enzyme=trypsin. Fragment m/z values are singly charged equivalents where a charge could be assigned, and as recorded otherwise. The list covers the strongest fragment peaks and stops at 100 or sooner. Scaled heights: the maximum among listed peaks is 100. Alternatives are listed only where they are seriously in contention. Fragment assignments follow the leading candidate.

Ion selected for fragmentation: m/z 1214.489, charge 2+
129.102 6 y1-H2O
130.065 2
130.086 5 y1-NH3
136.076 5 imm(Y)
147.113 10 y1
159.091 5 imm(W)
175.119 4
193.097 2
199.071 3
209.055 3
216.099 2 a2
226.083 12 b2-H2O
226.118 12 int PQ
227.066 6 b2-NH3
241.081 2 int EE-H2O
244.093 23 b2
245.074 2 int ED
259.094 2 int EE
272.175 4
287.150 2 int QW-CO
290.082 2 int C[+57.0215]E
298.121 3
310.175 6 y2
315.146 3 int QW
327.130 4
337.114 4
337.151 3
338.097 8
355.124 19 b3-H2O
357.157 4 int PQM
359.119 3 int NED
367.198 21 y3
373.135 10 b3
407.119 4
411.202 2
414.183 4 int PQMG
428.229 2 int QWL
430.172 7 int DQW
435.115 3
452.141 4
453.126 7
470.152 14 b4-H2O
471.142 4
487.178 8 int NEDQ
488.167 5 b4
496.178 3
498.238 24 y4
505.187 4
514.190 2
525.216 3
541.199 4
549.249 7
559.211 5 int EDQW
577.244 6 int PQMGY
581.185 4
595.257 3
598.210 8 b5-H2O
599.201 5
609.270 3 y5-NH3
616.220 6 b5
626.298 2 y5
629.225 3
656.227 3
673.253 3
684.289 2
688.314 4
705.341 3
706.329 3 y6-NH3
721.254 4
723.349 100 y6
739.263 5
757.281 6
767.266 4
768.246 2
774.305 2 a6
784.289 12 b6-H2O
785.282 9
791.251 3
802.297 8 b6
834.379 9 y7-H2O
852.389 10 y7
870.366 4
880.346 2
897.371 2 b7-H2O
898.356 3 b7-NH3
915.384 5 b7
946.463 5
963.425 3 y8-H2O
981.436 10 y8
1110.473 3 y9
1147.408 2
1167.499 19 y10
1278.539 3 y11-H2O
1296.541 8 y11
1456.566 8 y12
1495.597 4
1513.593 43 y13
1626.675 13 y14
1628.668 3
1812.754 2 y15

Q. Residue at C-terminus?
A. Lysine, written K.

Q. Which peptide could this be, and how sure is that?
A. ENEDQWLGC[+57.0215]EGEEEPQMGYK, near certain

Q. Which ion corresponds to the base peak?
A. The peak at m/z 723.349 is assigned to y6, which represents the last 6 residues (PQMGYK), charge 1+.

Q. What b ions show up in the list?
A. b2, b3, b4, b5, b6 and b7.

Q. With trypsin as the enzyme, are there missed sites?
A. No.